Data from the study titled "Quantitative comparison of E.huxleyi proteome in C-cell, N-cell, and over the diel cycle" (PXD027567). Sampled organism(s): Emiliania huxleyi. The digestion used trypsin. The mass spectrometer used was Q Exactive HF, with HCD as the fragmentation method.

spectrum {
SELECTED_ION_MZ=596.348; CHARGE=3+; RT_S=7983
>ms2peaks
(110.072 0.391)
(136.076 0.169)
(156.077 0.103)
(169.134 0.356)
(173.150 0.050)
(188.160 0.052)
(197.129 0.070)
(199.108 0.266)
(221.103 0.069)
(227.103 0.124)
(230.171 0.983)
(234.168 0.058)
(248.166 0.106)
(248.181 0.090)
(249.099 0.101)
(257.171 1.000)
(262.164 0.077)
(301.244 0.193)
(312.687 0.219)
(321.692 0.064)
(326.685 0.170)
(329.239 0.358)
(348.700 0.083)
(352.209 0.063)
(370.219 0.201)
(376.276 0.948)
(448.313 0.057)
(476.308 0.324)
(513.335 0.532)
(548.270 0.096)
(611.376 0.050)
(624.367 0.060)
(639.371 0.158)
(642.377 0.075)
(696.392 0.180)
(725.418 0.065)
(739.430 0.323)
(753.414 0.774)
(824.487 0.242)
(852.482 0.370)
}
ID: [+229.1629]-VFYGGVPVPEHK[+229.1629]
Estimated probability: 99%
Elemental formula: C80[13C]8H133N17[15N]2O20
Theoretical neutral mass: 1786.0183 Da
Matched intensity: 88%
Cleavages seen: 10 of 11
Precursor neutral mass: 1786.022 Da
Explained peaks: 257.171: y(2)++ | 230.171: intact tag | 376.276: y(1)+ | 753.414: b(5)+ | 513.335: y(2)+ | 110.072: H immonium | 852.482: b(6)+ | 329.239: b(1)+ | 169.134: internal-VP-CO | 476.308: b(2)+ | 739.430: y(4)+ | 199.108: internal-PE-CO | 824.487: a(6)+ | 312.687: y(3)-H2O++ | 370.219: y(4)++ | 301.244: a(1)+ | 696.392: b(4)+ | 136.076: Y immonium | 639.371: b(3)+ | 227.103: internal-PE | 642.377: y(3)+ | 197.129: internal-VP | 725.418: a(5)+ | 321.692: y(3)++ | 624.367: y(3)-H2O+ | 448.313: a(2)+ | 611.376: a(3)+